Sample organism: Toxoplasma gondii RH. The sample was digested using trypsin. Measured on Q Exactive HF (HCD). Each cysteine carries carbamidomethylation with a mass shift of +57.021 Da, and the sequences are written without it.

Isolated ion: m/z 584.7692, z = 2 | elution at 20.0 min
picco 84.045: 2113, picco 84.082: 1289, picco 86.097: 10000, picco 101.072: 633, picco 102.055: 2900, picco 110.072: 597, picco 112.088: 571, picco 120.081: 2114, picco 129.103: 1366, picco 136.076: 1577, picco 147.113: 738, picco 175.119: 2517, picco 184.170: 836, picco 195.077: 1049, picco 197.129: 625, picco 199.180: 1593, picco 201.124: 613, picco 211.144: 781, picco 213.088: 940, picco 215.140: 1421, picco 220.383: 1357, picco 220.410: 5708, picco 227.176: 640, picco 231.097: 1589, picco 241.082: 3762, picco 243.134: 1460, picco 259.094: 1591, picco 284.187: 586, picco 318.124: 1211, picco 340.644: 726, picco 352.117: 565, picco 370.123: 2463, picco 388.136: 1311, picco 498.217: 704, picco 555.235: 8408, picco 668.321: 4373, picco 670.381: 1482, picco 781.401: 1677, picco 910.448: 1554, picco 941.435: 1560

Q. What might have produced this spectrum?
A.
1. EEELIGYCR (almost certain, 99%)

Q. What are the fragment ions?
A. imm. E-H2O at 84.05; imm. L/I at 86.10; a1 at 102.06; imm. R-NH3 at 112.09; imm. Y at 136.08; y1 at 175.12; internal LI-CO at 199.18; internal EL-CO at 215.14; internal LI at 227.18; a2 at 231.10; b2-H2O at 241.08; internal EL at 243.13; b2 at 259.09; y2-NH3 at 318.12; b3-H2O at 370.12; b3 at 388.14; y3 at 498.22; y4 at 555.24; y5 at 668.32; y6 at 781.40; y7 at 910.45

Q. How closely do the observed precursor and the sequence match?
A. Calculated m/z: 584.7688; error: +0.7 ppm.

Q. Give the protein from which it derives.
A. Polymorphic pseudokinase ROP5 (ROP5, F2YGR7), residues 188 to 196; it is shared, with other genes numbering 5.

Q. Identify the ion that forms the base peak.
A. The peak at m/z 86.097 is the ion imm. L/I, which here means the immonium ion of leucine or isoleucine.

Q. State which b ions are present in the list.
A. b2 and b3.